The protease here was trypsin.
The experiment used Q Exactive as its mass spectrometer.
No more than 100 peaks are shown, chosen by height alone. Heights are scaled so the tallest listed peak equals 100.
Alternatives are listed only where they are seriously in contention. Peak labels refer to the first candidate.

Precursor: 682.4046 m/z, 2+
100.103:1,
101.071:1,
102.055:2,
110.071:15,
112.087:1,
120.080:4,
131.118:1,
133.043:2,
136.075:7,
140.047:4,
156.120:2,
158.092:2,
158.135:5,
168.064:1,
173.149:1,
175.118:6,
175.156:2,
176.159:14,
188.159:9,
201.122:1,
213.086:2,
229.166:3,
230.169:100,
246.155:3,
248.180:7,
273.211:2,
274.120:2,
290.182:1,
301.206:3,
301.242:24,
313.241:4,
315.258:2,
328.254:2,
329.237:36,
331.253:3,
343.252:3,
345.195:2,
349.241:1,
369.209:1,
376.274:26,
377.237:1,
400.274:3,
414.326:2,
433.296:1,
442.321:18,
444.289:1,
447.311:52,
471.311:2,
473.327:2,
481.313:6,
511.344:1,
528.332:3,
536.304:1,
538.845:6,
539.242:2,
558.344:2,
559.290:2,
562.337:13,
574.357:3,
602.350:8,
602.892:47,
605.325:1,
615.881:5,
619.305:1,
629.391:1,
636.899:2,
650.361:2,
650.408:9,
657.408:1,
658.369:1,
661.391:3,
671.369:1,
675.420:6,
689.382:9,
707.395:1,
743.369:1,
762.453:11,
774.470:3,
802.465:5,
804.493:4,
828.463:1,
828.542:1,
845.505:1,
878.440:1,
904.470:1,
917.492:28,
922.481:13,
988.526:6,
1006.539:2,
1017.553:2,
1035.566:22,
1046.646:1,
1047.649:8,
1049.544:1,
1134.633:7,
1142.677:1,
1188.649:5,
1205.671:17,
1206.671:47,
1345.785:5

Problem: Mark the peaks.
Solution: 376.27 y1 +K(tmt); 447.31 y2 +A; 562.34 y3 +D; 675.42 y4 +I; 762.45 y5 +S; 922.48 y6 +C(cam); 1035.57 y7 +L; 329.24 b1 +(tmt)-V; 442.32 b2 +L; 602.35 b3 +C(cam); 689.38 b4 +S; 802.47 b5 +I; 917.49 b6 +D; 988.53 b7 +A; 657.41 y4-H2O; 904.47 y6-H2O; 1017.55 y7-H2O; 671.37 b4-H2O; 301.24 a1; 414.33 a2; 574.36 a3; 661.39 a4; 774.47 a5; 133.04 imm C(cam); 230.17 intact tag

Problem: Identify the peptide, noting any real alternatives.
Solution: (tmt)-VLC(cam)SIDAK(tmt), 0.99

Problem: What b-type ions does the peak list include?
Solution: b1, b2, b3, b4, b5, b6 and b7.